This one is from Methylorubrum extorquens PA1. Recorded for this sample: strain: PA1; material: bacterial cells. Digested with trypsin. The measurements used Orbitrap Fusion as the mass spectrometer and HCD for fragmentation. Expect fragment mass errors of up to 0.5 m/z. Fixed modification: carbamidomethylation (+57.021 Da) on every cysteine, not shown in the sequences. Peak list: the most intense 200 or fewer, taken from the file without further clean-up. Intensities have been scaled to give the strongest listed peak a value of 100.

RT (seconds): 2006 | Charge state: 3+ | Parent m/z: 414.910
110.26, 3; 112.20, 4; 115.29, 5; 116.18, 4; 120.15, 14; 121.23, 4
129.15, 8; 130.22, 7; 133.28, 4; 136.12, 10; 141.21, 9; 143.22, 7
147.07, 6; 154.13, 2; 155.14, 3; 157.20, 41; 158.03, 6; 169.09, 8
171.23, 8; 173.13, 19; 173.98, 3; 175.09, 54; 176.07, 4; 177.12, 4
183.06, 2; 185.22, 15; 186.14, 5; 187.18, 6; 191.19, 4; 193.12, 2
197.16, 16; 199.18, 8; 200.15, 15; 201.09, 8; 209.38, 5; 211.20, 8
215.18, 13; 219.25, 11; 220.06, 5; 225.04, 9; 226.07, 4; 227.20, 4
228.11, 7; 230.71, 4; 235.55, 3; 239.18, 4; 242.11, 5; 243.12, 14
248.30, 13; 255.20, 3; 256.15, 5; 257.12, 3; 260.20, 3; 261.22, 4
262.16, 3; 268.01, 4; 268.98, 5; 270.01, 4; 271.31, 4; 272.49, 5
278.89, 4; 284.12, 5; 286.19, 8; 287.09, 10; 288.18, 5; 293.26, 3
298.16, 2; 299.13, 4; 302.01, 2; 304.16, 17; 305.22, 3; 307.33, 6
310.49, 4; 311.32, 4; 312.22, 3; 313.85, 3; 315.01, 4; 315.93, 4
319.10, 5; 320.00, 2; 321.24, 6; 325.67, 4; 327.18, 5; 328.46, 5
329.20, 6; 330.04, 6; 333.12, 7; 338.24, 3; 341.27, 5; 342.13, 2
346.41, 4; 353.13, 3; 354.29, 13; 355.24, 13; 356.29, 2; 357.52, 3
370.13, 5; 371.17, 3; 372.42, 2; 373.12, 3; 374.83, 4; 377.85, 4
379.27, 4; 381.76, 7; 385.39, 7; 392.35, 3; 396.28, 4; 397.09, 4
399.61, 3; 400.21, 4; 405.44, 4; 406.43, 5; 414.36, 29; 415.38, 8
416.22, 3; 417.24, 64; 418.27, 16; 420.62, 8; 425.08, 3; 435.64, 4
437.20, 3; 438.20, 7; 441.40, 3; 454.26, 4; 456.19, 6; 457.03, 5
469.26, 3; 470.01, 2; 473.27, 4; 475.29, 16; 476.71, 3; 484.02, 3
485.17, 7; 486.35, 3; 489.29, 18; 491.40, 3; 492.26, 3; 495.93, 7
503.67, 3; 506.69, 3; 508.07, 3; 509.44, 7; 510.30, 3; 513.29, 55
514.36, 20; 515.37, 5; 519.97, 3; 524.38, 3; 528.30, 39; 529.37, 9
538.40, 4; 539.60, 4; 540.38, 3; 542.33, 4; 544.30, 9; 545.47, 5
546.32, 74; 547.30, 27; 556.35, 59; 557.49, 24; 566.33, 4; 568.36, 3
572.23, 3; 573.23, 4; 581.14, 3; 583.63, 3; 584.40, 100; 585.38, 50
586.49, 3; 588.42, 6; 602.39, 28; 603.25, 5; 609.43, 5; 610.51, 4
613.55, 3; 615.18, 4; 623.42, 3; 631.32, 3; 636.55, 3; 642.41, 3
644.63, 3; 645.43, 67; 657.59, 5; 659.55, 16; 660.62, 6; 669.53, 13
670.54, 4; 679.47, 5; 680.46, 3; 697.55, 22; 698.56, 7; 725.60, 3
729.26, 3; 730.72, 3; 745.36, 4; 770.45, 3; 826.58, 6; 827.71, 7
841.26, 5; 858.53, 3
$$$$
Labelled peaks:
175.09  y(1)
304.16  y(2)
417.24  y(3)
546.32  y(4)
544.30  y(10)++
256.15  b(2)
355.24  b(3)
513.29  b(5)
584.40  b(6)
697.55  b(7)
157.20  y(1)-H2O
286.19  y(2)-H2O
528.30  y(4)-H2O
248.30  b(5)-H2O++
356.29  b(3) 13C
418.27  y(3) 13C
514.36  b(5) 13C
529.37  y(4)-H2O 13C
547.30  y(4) 13C
585.38  b(6) 13C
698.56  b(7) 13C
Best match: RVVTGALEIER [99%]
PTMs: none
Chemical formula: C53H95N17O17
Calculated monoisotopic mass: 1241.7092 Da
Intensity explained: 37%
Bond coverage: 9 of 10
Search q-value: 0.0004
Protein match: Isoleucine--tRNA ligase (ileS, A0AAX3WNY5)
Protein positions: 871-881
Precursor neutral mass: 1241.708 Da